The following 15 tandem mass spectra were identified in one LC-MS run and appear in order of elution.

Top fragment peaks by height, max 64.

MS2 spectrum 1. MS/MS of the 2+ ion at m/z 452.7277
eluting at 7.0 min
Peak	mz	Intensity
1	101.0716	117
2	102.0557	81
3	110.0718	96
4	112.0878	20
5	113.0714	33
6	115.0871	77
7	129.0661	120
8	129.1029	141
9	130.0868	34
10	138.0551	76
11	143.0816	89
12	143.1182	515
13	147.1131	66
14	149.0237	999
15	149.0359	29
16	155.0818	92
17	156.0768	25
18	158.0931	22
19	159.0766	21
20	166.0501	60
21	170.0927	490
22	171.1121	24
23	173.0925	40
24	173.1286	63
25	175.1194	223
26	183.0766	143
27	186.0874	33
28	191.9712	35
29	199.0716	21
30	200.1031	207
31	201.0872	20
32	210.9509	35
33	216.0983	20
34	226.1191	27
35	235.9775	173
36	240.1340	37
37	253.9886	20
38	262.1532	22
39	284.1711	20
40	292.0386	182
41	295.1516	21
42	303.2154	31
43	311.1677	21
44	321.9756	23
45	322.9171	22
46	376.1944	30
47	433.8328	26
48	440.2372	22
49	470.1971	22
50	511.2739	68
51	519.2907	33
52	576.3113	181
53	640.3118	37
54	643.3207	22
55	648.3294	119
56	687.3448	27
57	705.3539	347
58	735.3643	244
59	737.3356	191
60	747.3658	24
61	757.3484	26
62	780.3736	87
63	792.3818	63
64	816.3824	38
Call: AQESINSR (confidence 95%)
PTMs: none | Precursor mass error: -0.2 ppm | Share of listed intensity explained: 23% | Residues whose order the peaks leave open: A1-Q2, S4-I5
Annotation: y1 175.12, y2 262.15, y3 376.19, y5 576.31, y6 705.35, b2 200.10, y1-NH3 158.09, y6-H2O 687.34, y7-NH3 816.38, b2-NH3 183.08, immonium Q 101.07, immonium E 102.06, immonium R-NH3 112.09

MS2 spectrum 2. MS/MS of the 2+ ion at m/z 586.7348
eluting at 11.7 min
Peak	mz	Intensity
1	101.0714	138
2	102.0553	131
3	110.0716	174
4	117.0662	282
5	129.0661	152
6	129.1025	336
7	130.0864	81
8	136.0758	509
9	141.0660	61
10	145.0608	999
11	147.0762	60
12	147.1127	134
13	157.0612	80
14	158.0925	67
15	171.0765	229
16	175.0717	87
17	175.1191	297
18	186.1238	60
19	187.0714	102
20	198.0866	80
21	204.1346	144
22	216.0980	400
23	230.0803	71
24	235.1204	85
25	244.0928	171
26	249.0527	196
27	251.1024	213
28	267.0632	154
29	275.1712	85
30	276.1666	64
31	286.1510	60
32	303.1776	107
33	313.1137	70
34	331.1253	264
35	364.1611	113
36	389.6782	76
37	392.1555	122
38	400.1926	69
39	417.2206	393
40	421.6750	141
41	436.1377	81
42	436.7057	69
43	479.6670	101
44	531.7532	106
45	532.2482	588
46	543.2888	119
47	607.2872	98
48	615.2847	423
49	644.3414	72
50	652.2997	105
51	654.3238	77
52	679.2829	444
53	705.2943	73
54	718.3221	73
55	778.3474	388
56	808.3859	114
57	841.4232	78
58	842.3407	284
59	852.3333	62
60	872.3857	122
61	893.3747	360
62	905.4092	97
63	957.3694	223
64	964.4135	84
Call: SGADYM[Oxidation]DNQR (confidence 99%)
PTMs: oxidation on M6 | Precursor mass error: -1.2 ppm | Share of listed intensity explained: 63% | Residues whose order the peaks leave open: S1-G2
Annotation: y1 175.12, y2 303.18, y3 417.22, y4 532.25, y5 679.28, y6 842.34, y6++ 421.68, y7 957.37, b2 145.06, b3 216.10, b4 331.13, y1-NH3 158.09, y2-NH3 286.15, y3-NH3 400.19, y5-CH4SO 615.28, y6-CH4SO 778.35, y6-CH4SO++ 389.68, y7-CH4SO 893.37, y8-CH4SO 964.41, b3-H2O 198.09, b4-H2O 313.11, a2 117.07, int GA 129.07, int AD 187.07, int GAD 244.09, immonium Q 101.07, immonium Y 136.08

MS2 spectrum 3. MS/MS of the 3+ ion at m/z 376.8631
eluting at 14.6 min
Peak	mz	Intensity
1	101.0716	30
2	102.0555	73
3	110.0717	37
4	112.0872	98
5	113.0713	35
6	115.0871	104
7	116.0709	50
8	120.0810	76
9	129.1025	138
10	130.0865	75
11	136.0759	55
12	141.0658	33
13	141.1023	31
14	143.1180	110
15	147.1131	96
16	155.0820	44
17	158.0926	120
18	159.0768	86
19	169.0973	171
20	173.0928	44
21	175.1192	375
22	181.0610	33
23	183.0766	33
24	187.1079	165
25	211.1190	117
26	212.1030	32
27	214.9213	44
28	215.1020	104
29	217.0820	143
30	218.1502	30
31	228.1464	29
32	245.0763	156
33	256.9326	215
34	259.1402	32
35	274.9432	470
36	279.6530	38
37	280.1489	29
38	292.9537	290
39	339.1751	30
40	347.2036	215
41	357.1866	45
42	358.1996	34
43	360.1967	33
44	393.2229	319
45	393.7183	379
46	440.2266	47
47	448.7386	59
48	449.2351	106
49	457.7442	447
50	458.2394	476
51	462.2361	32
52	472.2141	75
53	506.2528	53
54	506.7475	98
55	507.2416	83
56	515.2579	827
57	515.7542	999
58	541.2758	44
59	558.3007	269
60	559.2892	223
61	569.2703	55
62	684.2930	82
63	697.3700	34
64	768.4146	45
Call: VDEARPNATR (confidence 99%)
PTMs: none | Precursor mass error: -0.8 ppm | Share of listed intensity explained: 41% | Residues whose order the peaks leave open: A4-R5, P6-N7, A8-T9
Annotation: y1 175.12, y3 347.20, y5 558.30, y5++ 279.65, y7++ 393.22, y8++ 457.74, y9++ 515.26, b2 215.10, y1-NH3 158.09, y2-NH3 259.14, y5-NH3 541.28, y6-NH3 697.37, y7-NH3 768.41, y8-H2O++ 448.74, y8-NH3++ 449.24, y9-H2O++ 506.25, y9-NH3++ 506.75, a2 187.11, int EAR-H2O 339.18, int EAR 357.19, int DEAR 472.21, immonium E 102.06, immonium R-NH3 112.09

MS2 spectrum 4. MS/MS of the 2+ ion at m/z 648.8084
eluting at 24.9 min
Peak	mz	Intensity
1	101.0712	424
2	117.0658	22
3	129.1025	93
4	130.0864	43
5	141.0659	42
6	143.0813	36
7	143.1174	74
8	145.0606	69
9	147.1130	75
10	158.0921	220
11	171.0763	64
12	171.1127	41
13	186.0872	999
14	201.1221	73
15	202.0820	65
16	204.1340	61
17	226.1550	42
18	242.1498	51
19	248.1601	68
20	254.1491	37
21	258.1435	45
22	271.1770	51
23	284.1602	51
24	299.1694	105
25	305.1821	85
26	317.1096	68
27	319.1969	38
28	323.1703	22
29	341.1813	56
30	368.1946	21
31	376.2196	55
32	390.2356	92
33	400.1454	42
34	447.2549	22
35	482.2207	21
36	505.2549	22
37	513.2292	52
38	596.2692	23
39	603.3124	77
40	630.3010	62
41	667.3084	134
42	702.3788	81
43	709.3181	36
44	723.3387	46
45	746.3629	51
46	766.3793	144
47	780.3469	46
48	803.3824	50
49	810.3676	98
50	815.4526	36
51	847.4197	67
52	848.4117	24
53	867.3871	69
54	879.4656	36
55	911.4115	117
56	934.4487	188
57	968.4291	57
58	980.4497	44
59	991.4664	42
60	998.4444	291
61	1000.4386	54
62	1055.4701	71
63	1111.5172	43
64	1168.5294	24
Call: SGGDTLVANM[Oxidation]TSK (confidence 99%)
PTMs: oxidation on M10 | Precursor mass error: -0.4 ppm | Share of listed intensity explained: 20% | Residues whose order the peaks leave open: S1-G2, M10-S12
Annotation: y1 147.11, y4 482.22, y5 596.27, y6 667.31, y7 766.38, y8 879.47, b2 145.06, b3 202.08, b4 317.11, b7 630.30, y1-H2O 129.10, y1-NH3 130.09, y6-CH4SO 603.31, y7-CH4SO 702.38, b5-H2O 400.15, b6-H2O 513.23, a2 117.07

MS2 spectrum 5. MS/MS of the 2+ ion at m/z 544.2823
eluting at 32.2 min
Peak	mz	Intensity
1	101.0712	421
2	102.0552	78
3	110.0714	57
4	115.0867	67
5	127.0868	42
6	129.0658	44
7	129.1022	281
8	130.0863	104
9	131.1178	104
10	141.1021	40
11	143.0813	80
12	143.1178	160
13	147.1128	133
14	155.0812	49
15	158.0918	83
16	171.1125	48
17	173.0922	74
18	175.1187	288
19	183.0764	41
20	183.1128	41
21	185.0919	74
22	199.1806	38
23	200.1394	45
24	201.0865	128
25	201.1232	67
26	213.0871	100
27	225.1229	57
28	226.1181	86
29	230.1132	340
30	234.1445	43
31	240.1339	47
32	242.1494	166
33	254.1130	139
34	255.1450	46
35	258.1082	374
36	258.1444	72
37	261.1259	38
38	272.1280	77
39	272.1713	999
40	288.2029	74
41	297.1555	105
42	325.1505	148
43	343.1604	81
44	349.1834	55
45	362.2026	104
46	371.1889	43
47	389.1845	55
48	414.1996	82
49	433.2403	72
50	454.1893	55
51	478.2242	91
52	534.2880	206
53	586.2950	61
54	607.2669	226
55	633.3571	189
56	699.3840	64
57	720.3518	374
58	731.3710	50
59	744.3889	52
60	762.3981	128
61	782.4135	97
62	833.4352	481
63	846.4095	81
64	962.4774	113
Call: LQM[Oxidation]LAQDPR (confidence 99%)
PTMs: oxidation on M3 | Precursor mass error: +0.8 ppm | Share of listed intensity explained: 29% | Residues whose order the peaks leave open: L1-Q2, A5-D7
Annotation: y1 175.12, y2 272.17, y5 586.30, y6 699.38, y7 846.41, b2 242.15, b3 389.18, y1-NH3 158.09, y2-NH3 255.15, y7-CH4SO 782.41, b2-NH3 225.12, immonium Q 101.07

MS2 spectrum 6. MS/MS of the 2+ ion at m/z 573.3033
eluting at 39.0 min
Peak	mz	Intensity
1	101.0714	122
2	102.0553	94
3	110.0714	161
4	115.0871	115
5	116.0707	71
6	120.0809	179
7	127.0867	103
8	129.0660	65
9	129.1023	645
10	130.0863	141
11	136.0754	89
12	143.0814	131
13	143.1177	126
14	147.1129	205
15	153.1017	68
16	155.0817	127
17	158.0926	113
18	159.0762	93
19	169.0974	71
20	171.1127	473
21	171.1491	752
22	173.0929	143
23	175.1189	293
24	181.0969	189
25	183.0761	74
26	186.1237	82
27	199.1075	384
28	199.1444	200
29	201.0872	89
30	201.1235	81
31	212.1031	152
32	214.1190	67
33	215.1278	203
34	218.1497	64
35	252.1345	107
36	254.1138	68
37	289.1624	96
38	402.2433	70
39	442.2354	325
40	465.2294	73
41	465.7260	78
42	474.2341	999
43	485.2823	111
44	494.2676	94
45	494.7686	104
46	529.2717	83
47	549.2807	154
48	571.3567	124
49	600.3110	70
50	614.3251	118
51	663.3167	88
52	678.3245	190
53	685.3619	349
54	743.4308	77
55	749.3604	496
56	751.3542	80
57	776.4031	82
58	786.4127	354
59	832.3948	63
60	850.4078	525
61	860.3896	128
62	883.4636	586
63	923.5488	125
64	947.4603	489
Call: VVPTAEM[Oxidation]LNR (confidence 99%)
PTMs: oxidation on M7 | Precursor mass error: +0.9 ppm | Share of listed intensity explained: 53% | Residues whose order the peaks leave open: none
Annotation: y1 175.12, y2 289.16, y3 402.24, y4 549.28, y5 678.32, y6 749.36, y7 850.41, y8 947.46, y8++ 474.23, b2 199.14, y1-NH3 158.09, y4-CH4SO 485.28, y5-CH4SO 614.33, y6-CH4SO 685.36, y7-CH4SO 786.41, y7-H2O 832.39, y8-CH4SO 883.46, y8-CH4SO++ 442.24, y8-H2O++ 465.23, a2 171.15, immonium E 102.06

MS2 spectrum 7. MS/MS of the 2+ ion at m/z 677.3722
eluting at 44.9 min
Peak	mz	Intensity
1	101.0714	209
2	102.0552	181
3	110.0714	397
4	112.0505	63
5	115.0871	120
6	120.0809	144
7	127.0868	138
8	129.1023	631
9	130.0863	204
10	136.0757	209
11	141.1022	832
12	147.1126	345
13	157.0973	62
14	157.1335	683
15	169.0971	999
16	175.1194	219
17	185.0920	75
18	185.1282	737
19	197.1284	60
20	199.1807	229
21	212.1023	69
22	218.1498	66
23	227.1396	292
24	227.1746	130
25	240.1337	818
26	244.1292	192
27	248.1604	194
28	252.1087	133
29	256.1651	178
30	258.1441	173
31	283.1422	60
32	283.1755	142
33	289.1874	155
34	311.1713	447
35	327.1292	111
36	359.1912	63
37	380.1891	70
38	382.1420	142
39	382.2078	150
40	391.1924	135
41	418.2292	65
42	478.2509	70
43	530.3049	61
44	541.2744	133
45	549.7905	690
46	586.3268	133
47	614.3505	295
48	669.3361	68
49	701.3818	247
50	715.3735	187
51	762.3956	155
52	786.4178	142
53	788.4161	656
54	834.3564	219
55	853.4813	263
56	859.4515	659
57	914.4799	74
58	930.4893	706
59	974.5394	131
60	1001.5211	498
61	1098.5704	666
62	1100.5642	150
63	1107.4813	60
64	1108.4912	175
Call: AIAPAAASSPVEAAK (confidence 99%)
PTMs: none | Precursor mass error: -0.1 ppm | Share of listed intensity explained: 66% | Residues whose order the peaks leave open: A1-I2, P10-V11
Annotation: y1 147.11, y2 218.15, y3 289.19, y4 418.23, y6 614.35, y7 701.38, y8 788.42, y9 859.45, y10 930.49, y11 1001.52, y12 1098.57, y12++ 549.79, b2 185.13, b3 256.17, y1-H2O 129.10, y1-NH3 130.09, y12-NH3++ 541.27, a2 157.13, int AP-CO 141.10, int SP-CO 157.10, int AP 169.10, int SP 185.09, int PV 197.13, int APA 240.13, int APAA 311.17, immonium E 102.06

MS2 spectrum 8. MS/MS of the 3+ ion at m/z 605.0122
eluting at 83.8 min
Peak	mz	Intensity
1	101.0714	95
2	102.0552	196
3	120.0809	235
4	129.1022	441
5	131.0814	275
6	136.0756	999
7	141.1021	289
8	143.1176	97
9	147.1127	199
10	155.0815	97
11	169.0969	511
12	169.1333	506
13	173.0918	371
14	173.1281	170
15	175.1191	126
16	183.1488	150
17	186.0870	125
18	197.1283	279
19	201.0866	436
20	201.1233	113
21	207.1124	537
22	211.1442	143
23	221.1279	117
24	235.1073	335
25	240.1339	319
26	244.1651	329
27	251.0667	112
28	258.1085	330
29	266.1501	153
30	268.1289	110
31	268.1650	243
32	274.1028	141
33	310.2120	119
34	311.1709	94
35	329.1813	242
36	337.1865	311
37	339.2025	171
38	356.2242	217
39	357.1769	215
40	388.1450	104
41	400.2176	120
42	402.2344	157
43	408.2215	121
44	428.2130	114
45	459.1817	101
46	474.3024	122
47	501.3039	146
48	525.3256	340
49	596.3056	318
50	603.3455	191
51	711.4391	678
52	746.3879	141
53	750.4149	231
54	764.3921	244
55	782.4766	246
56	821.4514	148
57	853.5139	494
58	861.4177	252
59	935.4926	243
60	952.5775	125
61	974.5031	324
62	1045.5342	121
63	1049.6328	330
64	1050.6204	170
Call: AEGVAPAPAPVAAPLVSAPK (confidence 99%)
PTMs: none | Precursor mass error: +0.1 ppm | Share of listed intensity explained: 50% | Residues whose order the peaks leave open: A1-E2, P6-A7, P8-A9, P14-L15, S17-A18
Annotation: y1 147.11, y2 244.17, y4 402.23, y5 501.30, y7 711.44, y7++ 356.22, y8 782.48, y9 853.51, y10 952.58, y11 1049.63, y11++ 525.33, b2 201.09, b3 258.11, b4 357.18, b5 428.21, b7 596.31, b9 764.39, y1-H2O 129.10, b9-H2O 746.39, a2 173.09, a4 329.18, a5 400.22, int APA 240.13, int PAP 266.15, int VAP 268.17, int PLV 310.21, int APAP 337.19, int VAPA 339.20, immonium E 102.06

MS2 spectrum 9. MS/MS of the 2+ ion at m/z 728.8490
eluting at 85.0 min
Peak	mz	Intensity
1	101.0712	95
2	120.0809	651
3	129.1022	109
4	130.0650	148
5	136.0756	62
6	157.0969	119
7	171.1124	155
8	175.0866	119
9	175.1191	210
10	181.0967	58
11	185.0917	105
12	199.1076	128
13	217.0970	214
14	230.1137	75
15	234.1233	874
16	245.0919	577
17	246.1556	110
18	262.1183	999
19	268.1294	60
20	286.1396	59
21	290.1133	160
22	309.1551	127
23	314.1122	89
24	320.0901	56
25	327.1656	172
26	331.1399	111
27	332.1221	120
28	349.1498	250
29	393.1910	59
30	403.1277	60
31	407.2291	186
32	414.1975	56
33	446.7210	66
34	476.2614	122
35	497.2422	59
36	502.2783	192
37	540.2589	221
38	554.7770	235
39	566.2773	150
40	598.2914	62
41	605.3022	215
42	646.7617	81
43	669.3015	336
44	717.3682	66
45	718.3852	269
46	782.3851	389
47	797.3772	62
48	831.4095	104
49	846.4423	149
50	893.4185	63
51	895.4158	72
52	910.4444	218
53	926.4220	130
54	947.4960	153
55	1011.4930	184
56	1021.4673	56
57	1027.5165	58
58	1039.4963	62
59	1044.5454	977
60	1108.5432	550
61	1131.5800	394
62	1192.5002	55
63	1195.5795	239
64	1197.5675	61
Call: NFSPTQLEFM[Oxidation]AR (confidence 99%)
PTMs: oxidation on M10 | Precursor mass error: +1.2 ppm | Share of listed intensity explained: 81% | Residues whose order the peaks leave open: N1-F2
Annotation: y1 175.12, y2 246.16, y3 393.19, y4 540.26, y5 669.30, y6 782.39, y7 910.44, y8 1011.49, y9 1108.54, y9++ 554.78, y10 1195.58, y10++ 598.29, b2 262.12, b3 349.15, y4-CH4SO 476.26, y5-CH4SO 605.30, y6-CH4SO 718.39, y7-CH4SO 846.44, y7-NH3 893.42, y7-H2O++ 446.72, y8-CH4SO 947.50, y8-H2O++ 497.24, y9-CH4SO 1044.55, y10-CH4SO 1131.58, b2-NH3 245.09, b3-H2O 331.14, b3-NH3 332.12, a2 234.12, int SP-CO 157.10, int PT-CO 171.11, int PT-H2O 181.10, int SP 185.09, int PT 199.11, int TQ 230.11, int SPT-H2O 268.13, int SPT 286.14, int PTQ-H2O 309.16, int PTQ 327.17, int SPTQ 414.20, immonium Q 101.07, immonium F 120.08

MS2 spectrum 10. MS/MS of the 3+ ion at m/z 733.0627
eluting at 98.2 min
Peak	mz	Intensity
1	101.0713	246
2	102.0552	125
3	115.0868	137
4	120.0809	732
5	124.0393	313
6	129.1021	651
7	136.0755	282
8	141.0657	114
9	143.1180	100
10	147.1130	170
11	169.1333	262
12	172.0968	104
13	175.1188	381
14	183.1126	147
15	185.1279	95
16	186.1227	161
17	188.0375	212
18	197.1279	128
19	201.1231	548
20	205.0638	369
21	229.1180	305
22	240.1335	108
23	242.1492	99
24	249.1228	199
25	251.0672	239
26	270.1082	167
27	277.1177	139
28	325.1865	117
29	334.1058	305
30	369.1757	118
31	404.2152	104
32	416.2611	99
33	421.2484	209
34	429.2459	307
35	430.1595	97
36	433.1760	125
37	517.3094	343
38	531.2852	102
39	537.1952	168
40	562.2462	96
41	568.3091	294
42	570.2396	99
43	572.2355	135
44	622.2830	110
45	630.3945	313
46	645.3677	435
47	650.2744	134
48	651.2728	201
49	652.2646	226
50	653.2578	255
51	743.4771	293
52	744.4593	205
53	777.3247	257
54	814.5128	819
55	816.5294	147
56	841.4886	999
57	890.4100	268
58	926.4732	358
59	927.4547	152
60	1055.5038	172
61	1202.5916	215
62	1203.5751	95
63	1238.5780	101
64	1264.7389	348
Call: GM[Oxidation]EVLDSGKPLNVPVGAATLGR (confidence 90%)
PTMs: oxidation on M2 | Precursor mass error: +4.1 ppm | Share of listed intensity explained: 29% | Residues whose order the peaks leave open: G1-M2, L5-K9, P10-V13, P14-V15, G16-A17, A18-G21
Annotation: y1 175.12, y5 517.31, y7 645.37, y9 841.49, y9++ 421.25, y13 1264.74, b2 205.06, b3 334.11, b4 433.18, y4-NH3 429.25, b2-CH4SO 141.07, b3-CH4SO 270.11, b4-CH4SO 369.18, int PLN 325.19, immonium E 102.06

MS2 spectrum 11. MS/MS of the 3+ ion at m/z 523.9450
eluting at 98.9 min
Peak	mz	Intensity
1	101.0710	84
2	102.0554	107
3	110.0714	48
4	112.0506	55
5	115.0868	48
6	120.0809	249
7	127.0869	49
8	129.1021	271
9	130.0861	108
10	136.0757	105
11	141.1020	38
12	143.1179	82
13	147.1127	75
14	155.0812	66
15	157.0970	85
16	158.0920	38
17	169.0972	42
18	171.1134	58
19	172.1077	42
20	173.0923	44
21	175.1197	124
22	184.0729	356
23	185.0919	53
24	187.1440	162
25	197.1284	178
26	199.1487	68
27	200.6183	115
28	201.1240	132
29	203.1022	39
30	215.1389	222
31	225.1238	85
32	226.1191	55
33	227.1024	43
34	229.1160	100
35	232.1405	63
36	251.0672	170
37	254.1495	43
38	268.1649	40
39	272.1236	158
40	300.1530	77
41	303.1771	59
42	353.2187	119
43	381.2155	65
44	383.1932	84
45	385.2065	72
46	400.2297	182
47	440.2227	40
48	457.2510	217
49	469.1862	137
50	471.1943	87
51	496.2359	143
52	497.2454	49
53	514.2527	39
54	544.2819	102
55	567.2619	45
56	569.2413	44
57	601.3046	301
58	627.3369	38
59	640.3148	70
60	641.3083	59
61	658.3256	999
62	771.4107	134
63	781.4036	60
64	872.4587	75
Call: ELGVDLATIGGSGPAGR (confidence 99%)
PTMs: none | Precursor mass error: -1.7 ppm | Share of listed intensity explained: 64% | Residues whose order the peaks leave open: E1-G3, V4-D5
Annotation: y1 175.12, y2 232.14, y3 303.18, y4 400.23, y4++ 200.62, y5 457.25, y6 544.28, y7 601.30, y8 658.33, y9 771.41, y10 872.46, b3 300.15, b5 514.25, b6 627.34, y1-NH3 158.09, y5-NH3 440.22, y8-H2O 640.31, b2-H2O 225.12, b4-H2O 381.22, b5-H2O 496.24, b8-H2O 781.40, a1 102.06, a2 215.14, int GP-CO 127.09, int GV-CO 129.10, int PA-CO 141.10, int LG-CO 143.12, int GP 155.08, int GV 157.10, int PA 169.10, int LG 171.11, int AT 173.09, int DL-CO 201.12, int GPA 226.12, int DL 229.12, int GVD 272.12, int LGVD 385.21

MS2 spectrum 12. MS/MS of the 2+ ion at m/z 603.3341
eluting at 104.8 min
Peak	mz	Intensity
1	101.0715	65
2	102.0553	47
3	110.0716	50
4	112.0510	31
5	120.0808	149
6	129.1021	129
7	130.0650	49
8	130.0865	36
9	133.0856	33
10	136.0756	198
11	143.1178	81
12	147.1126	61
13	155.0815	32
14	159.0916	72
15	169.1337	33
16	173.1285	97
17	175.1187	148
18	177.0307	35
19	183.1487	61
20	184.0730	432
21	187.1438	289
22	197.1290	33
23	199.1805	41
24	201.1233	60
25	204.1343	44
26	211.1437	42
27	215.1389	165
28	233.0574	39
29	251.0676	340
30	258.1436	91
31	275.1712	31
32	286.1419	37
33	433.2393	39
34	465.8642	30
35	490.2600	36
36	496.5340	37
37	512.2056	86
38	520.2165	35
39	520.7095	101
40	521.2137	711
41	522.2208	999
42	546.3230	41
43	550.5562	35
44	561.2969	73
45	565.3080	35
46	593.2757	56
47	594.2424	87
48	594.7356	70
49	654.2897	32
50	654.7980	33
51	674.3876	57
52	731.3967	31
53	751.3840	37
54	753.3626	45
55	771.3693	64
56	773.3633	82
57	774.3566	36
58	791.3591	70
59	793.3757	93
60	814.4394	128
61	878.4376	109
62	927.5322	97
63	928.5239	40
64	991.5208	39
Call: TLIGM[Oxidation]LASLDR (confidence 90%)
PTMs: oxidation on M5 | Precursor mass error: +4.2 ppm | Share of listed intensity explained: 17% | Residues whose order the peaks leave open: T1-L2, G4-M5, S8-D10
Annotation: y1 175.12, y4 490.26, y5 561.30, y6 674.39, y8 878.44, y9 991.52, b2 215.14, y8-CH4SO 814.44, b2-H2O 197.13, a2 187.14

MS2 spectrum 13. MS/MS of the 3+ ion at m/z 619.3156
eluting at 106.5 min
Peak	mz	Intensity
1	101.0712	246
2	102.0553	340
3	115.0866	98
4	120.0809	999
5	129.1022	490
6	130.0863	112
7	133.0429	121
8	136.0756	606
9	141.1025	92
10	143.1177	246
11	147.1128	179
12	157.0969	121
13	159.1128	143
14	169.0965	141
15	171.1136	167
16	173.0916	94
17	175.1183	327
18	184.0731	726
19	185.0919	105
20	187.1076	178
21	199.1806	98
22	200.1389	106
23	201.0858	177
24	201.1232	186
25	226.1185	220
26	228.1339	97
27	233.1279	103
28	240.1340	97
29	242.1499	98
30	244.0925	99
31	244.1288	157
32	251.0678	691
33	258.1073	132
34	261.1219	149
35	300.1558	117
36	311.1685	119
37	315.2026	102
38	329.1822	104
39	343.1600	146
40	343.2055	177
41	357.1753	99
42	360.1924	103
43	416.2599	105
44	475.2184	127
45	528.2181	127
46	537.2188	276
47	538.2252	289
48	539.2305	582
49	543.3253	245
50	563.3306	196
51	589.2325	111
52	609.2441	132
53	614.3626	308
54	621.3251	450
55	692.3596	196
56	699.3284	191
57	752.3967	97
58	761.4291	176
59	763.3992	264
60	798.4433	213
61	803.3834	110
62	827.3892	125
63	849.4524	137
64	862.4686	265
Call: VSGVSAVAYC[Carbamidomethyl]TFATVAPR (confidence 90%)
PTMs: carbamidomethylation on C10 | Precursor mass error: -2.6 ppm | Share of listed intensity explained: 31% | Residues whose order the peaks leave open: V1-S2, V4-C10, T14-V15, A16-P17
Annotation: y1 175.12, y3 343.21, y5 543.33, y6 614.36, y7 761.43, y8 862.47, b2 187.11, b3 244.13, b2-H2O 169.10, b3-H2O 226.12, a2 159.11, int AVA 242.15, int SAVA 329.18, immonium F 120.08, immonium C(cam) 133.04, immonium Y 136.08

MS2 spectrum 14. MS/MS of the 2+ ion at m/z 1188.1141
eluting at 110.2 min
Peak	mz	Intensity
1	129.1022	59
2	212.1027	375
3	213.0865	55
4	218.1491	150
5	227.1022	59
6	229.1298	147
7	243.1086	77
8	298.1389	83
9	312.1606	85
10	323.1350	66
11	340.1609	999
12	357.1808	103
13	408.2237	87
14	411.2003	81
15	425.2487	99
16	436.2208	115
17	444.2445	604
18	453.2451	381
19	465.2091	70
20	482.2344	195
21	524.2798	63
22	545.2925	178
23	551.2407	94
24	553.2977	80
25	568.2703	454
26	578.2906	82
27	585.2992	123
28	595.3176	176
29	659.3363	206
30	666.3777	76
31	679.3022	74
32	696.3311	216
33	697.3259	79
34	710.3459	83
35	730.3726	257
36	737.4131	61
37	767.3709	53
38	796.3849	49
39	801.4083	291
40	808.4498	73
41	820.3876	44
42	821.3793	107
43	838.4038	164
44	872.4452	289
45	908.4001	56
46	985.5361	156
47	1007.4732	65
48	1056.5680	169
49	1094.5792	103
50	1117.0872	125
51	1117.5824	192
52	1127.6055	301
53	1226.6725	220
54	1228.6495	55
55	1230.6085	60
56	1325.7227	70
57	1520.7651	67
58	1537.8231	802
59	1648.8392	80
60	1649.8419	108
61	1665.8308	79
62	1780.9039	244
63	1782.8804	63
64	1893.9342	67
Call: AAPNQIDQPDVVAALAAANTPEAK (confidence 99%)
PTMs: none | Precursor mass error: +0.3 ppm | Share of listed intensity explained: 77% | Residues whose order the peaks leave open: A1-Q5, P9-V11, P21-E22, A23-K24
Annotation: y2 218.15, y4 444.24, y5 545.29, y6 659.34, y7 730.37, y8 801.41, y9 872.45, y10 985.54, y11 1056.57, y12 1127.61, y13 1226.67, y16 1537.82, y18 1780.90, b5 482.23, b6 595.32, b7 710.35, b8 838.40, y1-H2O 129.10, y17-NH3 1648.84, b5-NH3 465.21, b6-NH3 578.29, b8-H2O 820.39, b8-NH3 821.38, b12-H2O 1230.61, int PN 212.10, int PD 213.09, int PE 227.10, int NQ 243.11, int PEA 298.14, int PNQ 340.16, int APNQ 411.20, int PNQI 453.25, int PDVVAA 553.30, int PNQID 568.27, int PNQIDQ 696.33, y17-NH3 M+1 1649.84

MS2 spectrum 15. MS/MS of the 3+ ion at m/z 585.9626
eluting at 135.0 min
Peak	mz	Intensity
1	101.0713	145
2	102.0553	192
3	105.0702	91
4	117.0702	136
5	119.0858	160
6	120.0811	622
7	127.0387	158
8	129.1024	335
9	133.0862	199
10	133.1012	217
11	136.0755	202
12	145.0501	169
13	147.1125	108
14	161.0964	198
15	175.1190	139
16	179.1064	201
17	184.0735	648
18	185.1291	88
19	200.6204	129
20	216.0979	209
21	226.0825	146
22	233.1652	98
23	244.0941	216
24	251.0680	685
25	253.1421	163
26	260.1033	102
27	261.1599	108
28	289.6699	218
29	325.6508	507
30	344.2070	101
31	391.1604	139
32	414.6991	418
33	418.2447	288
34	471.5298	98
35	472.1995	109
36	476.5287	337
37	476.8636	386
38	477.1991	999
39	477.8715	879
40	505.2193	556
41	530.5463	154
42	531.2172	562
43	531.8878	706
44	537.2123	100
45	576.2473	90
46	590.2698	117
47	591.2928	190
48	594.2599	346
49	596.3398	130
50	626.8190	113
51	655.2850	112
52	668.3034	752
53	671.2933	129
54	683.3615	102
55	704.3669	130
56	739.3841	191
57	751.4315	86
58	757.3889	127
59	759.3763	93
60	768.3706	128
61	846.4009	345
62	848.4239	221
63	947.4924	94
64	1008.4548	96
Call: NEFLAAVDKLDFAM[Oxidation]R (confidence 90%)
PTMs: oxidation on M14 | Precursor mass error: -0.1 ppm | Share of listed intensity explained: 15% | Residues whose order the peaks leave open: N1-E2, A5-K9, D11-M14
Annotation: y1 175.12, y5 655.29, y6 768.37, y11++ 626.82, y12++ 683.36, b2 244.09, b3 391.16, y6-CH4SO 704.37, y8-CH4SO 947.49, b2-H2O 226.08, a2 216.10, immonium E 102.06, immonium F 120.08

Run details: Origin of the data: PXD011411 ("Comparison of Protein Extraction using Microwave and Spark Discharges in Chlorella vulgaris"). The sample was sourced from Chlorella vulgaris. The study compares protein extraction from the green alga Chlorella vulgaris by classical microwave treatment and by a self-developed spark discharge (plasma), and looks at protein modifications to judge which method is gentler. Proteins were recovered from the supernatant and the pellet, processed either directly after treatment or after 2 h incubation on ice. Pellets bead-homogenised in TRIS/NaCl/TCEP buffer with CHAPS rinse; acetone precipitation, TCEP reduction, iodoacetamide alkylation, trypsin digestion, C18 stage-tip desalting; nano-LC reversed-phase C18 245 min gradient on Q Exactive, DDA Top10 HCD, label-free. Sample conditions: material: whole cells; treatment: spark discharge; extract: pellet; time: directly processed. The protease here was trypsin. Instrument used: Q Exactive. Fragmentation used: HCD.